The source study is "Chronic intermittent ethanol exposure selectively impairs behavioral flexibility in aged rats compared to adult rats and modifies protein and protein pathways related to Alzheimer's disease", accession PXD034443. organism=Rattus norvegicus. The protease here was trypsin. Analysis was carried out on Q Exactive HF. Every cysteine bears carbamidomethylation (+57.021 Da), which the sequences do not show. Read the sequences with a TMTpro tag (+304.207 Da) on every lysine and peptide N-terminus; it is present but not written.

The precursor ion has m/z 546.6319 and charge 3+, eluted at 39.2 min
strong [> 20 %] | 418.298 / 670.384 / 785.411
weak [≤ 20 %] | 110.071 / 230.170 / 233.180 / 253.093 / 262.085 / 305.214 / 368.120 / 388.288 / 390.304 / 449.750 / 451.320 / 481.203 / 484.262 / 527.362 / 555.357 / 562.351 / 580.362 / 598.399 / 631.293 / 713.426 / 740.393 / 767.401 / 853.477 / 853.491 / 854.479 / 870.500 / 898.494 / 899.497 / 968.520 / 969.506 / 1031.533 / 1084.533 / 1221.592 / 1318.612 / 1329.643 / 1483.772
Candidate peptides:
  LHDDLCEK [99%]
Molecular formula: C58[13C]14H118N14[15N]4O22S
Theoretical neutral mass: 1636.8740 Da
Error: -0.1 ppm
Backbone bonds with an ion: 7 of 7
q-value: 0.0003
Protein match: Leucine rich repeat containing 47 (Lrrc47, F1LT49)
Location: 381-388
Peak labels:
mz,ion
785.41,b4
418.30,b1
670.38,b3
110.07,imm(H)
555.36,b2
451.32,y1
580.36,y2
740.39,y3
870.50,a5
527.36,a2
305.21,cleaved tag
390.30,a1
562.35,y2-H2O
368.12,internal-HDD
767.40,b4-H2O
253.09,internal-HD
449.75,b5 2+
481.20,internal-HDDL
898.49,b5
853.48,y4